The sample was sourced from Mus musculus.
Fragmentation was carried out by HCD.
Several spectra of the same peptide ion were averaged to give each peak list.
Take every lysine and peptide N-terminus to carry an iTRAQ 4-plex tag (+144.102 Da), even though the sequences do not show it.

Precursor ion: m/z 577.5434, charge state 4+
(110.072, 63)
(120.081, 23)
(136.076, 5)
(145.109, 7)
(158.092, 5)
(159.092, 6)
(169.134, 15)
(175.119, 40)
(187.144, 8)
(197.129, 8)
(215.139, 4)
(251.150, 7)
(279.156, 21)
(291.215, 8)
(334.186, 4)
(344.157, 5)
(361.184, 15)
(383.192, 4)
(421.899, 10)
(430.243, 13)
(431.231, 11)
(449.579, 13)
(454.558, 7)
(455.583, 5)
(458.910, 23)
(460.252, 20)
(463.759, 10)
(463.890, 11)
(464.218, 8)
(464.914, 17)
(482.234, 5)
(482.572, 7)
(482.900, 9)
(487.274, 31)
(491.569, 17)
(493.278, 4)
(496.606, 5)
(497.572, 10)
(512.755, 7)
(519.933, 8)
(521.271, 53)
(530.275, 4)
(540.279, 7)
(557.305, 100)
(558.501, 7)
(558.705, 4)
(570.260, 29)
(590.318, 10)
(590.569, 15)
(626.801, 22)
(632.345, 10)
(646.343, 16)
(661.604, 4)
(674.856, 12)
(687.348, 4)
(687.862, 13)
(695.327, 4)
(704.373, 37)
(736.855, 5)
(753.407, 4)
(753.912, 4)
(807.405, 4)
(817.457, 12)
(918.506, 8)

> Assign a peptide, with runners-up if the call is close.
RWS[Phospho]RVDDLHTLFPVADR (0.99)

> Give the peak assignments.
110.072 immonium H | 120.081 immonium F | 145.109 whole tag | 158.092 y1-NH3 | 159.092 immonium W | 169.134 int PV-CO | 175.119 y1 | 187.144 int TL-CO | 197.129 int PV | 215.139 int TL | 251.150 int LH | 279.156 y5^2+ | 344.157 y3-NH3 | 361.184 y3 | 383.192 int PVAD | 460.252 y4 | 463.759 b6-H3PO4^2+ | 463.890 b9^3+ | 464.218 b9^3+ M+1 | 497.572 b10^3+ | 521.271 b7-H3PO4^2+ | 540.279 y5-NH3 | 557.305 y5 | 570.260 b7^2+ | 626.801 b8^2+ | 646.343 b9-H3PO4^2+ | 687.348 y6-NH3 | 695.327 b9^2+ | 704.373 y6 | 736.855 b10-H2O^2+ | 753.407 b11-H3PO4^2+ | 753.912 b11-H3PO4^2+ M+1 | 817.457 y7 | 918.506 y8

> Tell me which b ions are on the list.
b7, b8, b9 and b10.

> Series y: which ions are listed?
y1, y3, y4, y5, y6, y7 and y8.

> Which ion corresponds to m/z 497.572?
m/z 497.572 corresponds to b10^3+, i.e. the first 10 residues (RWSRVDDLHT), charge 3+.

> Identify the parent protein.
StAR-related lipid transfer protein 13 (Stard13, Q923Q2), residues 152 to 168.